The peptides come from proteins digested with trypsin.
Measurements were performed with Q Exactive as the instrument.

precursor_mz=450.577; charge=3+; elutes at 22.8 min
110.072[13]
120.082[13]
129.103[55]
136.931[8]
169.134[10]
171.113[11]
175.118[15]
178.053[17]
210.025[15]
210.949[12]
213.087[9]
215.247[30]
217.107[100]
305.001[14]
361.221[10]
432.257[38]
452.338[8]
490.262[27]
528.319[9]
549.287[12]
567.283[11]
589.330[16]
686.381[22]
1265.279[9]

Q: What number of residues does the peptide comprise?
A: Its length is 13 residues.

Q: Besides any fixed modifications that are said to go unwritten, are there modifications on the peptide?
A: The answer is no.

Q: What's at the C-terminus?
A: R (arginine).

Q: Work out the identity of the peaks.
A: y1 +R at 175.118, y3 +VS at 361.221, y4 +E at 490.262, y5 +V at 589.330, y6 +P at 686.381, b6 at 567.283, imm(H) at 110.072

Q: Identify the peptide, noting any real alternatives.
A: ASHALSPPVEVSR, probability 0.99

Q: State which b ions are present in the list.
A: b6.